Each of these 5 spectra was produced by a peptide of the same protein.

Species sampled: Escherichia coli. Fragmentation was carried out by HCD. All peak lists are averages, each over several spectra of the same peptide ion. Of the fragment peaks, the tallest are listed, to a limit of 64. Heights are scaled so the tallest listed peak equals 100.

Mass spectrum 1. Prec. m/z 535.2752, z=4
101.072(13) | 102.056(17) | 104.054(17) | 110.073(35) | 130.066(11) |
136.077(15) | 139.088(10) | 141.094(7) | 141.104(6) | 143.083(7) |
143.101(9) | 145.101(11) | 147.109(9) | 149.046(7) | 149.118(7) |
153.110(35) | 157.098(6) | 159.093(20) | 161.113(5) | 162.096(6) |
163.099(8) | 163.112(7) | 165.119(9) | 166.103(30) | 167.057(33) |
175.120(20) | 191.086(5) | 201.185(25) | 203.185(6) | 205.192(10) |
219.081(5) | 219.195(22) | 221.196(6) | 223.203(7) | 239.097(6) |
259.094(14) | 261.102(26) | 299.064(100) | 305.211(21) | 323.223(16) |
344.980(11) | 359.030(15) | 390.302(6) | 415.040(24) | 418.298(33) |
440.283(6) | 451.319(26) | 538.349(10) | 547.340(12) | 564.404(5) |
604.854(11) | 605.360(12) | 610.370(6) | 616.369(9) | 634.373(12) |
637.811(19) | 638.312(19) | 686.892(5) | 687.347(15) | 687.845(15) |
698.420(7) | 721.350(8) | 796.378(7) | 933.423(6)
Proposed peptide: [iTRAQ8plex]-IESMVANRPDWC[Carbamidomethyl]ISR (99%)
Peak identities:
| m/z | ion |
|---|---|
| 175.120 | y1 |
| 721.350 | y5 |
| 933.423 | y7 |
| 637.811 | y10(2+) |
| 687.347 | y11(2+) |
| 796.378 | y13(2+) |
| 418.298 | b1 |
| 547.340 | b2 |
| 634.373 | b3 |
| 616.369 | b3-18 |
| 390.302 | a1 |
| 102.056 | imm. E |
| 104.054 | imm. M |
| 159.093 | imm. W |
| 305.211 | whole tag |
| 638.312 | y10(2+) iso1 |
| 687.845 | y11(2+) iso1 |

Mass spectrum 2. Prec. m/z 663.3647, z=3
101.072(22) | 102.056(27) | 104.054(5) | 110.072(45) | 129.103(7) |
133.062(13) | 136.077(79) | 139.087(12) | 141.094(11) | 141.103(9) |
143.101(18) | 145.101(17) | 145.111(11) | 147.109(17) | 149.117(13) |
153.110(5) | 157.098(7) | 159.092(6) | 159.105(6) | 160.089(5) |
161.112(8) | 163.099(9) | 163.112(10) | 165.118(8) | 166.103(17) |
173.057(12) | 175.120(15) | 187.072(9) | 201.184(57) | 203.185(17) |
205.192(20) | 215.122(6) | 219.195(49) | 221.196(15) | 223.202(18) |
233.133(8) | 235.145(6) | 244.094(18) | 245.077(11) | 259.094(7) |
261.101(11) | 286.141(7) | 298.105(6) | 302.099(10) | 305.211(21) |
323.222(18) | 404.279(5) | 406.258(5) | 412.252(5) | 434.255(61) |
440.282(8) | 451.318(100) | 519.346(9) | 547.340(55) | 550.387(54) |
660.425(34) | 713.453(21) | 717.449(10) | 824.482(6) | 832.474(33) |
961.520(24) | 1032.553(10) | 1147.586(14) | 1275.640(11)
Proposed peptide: [iTRAQ8plex]-EILGDEADQYVK[iTRAQ8plex] (99%)
Peak identities:
| m/z | ion |
|---|---|
| 451.318 | y1 |
| 550.387 | y2 |
| 713.453 | y3 |
| 434.255 | b1 |
| 547.340 | b2 |
| 660.425 | b3 |
| 717.449 | b4 |
| 832.474 | b5 |
| 961.520 | b6 |
| 1032.553 | b7 |
| 1147.586 | b8 |
| 1275.640 | b9 |
| 824.482 | y4-17 |
| 406.258 | a1 |
| 519.346 | a2 |
| 173.057 | int. GD |
| 187.072 | int. AD |
| 244.094 | int. DQ |
| 245.077 | int. DE |
| 286.141 | int. LGD |
| 302.099 | int. GDE |
| 101.072 | imm. Q |
| 102.056 | imm. E |
| 136.077 | imm. Y |
| 305.211 | whole tag |

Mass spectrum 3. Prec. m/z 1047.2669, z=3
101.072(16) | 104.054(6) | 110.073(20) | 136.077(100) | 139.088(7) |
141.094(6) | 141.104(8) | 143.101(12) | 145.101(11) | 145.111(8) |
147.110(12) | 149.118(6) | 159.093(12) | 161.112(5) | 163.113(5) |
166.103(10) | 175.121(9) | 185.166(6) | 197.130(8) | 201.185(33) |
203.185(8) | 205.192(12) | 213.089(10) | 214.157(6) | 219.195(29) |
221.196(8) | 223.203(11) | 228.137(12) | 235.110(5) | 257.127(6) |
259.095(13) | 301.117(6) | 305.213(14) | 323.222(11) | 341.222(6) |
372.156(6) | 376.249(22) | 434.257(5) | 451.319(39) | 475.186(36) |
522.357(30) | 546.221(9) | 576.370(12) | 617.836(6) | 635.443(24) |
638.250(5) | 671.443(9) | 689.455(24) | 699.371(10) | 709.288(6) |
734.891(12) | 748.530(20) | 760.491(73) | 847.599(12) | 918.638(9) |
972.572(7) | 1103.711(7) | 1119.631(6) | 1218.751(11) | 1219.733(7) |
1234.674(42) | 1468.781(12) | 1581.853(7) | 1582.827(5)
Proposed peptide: [iTRAQ8plex]-AISIAPDFDYALVQIDGQAVILAK[iTRAQ8plex] (99%)
Peak identities:
| m/z | ion |
|---|---|
| 451.319 | y1 |
| 522.357 | y2 |
| 635.443 | y3 |
| 748.530 | y4 |
| 847.599 | y5 |
| 918.638 | y6 |
| 1103.711 | y8 |
| 1218.751 | y9 |
| 376.249 | b1 |
| 576.370 | b3 |
| 689.455 | b4 |
| 760.491 | b5 |
| 972.572 | b7 |
| 1119.631 | b8 |
| 1234.674 | b9 |
| 1468.781 | b11 |
| 1581.853 | b12 |
| 671.443 | b4-18 |
| 213.089 | int. PD |
| 228.137 | int. VQ |
| 235.110 | int. YA |
| 257.127 | int. GQA |
| 301.117 | int. DGQ |
| 341.222 | int. LVQ |
| 372.156 | int. DGQA |
| 475.186 | int. PDFD |
| 638.250 | int. PDFDY |
| 709.288 | int. PDFDYA |
| 101.072 | imm. Q |
| 136.077 | imm. Y |
| 305.213 | whole tag |

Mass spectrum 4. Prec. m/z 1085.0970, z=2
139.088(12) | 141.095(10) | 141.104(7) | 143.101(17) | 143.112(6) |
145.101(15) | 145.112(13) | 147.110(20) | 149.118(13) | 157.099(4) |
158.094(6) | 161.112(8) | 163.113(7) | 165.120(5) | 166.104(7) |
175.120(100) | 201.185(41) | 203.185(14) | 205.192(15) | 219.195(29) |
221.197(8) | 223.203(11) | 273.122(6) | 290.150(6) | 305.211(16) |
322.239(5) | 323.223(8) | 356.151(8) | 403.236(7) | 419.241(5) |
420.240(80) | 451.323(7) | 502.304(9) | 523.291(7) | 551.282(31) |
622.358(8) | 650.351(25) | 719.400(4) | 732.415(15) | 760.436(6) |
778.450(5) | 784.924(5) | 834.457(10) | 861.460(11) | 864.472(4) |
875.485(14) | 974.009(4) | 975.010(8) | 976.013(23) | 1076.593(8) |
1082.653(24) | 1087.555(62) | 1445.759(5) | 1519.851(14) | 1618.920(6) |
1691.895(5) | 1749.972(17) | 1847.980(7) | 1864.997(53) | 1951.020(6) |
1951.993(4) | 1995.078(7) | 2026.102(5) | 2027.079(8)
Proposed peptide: [iTRAQ8plex]-DMVK[iTRAQ8plex]PEEMVVLDR (99%)
Peak identities:
| m/z | ion |
|---|---|
| 175.120 | y1 |
| 290.150 | y2 |
| 403.236 | y3 |
| 502.304 | y4 |
| 732.415 | y6 |
| 861.460 | y7 |
| 1087.555 | y9 |
| 1519.851 | y10 |
| 760.436 | y10(2+) |
| 1618.920 | y11 |
| 1749.972 | y12 |
| 875.485 | y12(2+) |
| 420.240 | b1 |
| 551.282 | b2 |
| 650.351 | b3 |
| 1082.653 | b4 |
| 719.400 | b7(2+) |
| 784.924 | b8(2+) |
| 834.457 | b9(2+) |
| 1995.078 | b12 |
| 158.094 | y1-17 |
| 273.122 | y2-17 |
| 523.291 | a2 |
| 622.358 | a3 |
| 1076.593 | precursor-17(2+) |
| 356.151 | int. PEE |
| 305.211 | whole tag |

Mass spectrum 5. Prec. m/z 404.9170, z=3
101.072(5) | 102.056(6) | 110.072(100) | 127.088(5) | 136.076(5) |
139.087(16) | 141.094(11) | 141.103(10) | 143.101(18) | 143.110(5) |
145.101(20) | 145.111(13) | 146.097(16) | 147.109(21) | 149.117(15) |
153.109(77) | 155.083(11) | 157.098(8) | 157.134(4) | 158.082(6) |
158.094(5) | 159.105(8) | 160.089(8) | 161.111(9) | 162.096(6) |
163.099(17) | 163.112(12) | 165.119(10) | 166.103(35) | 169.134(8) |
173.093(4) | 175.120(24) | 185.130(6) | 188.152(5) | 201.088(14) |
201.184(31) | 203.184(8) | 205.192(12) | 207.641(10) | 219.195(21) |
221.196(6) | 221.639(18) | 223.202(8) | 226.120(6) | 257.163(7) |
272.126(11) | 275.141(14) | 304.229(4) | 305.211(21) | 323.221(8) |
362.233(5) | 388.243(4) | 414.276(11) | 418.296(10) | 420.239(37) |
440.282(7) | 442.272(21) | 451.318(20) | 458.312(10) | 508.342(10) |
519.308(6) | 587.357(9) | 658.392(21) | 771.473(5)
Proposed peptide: [iTRAQ8plex]-HIAEALVR (99%)
Peak identities:
| m/z | ion |
|---|---|
| 175.120 | y1 |
| 458.312 | y4 |
| 587.357 | y5 |
| 658.392 | y6 |
| 771.473 | y7 |
| 442.272 | b1 |
| 221.639 | b1(2+) |
| 158.094 | y1-17 |
| 257.163 | y2-17 |
| 414.276 | a1 |
| 272.126 | int. AEA |
| 102.056 | imm. E |
| 110.072 | imm. H |
| 305.211 | whole tag |

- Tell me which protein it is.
  Isoleucine--tRNA ligase (ileS, P00956).

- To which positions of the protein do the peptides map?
  AISIAPDFDYALVQIDGQAVILAK (252-275), IESMVANRPDWCISR (452-466), EILGDEADQYVK (515-526), DMVKPEEMVVLDR (674-686), HIAEALVR (754-761).

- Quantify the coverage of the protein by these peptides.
  They account for 72 of the protein's 938 residues (8%).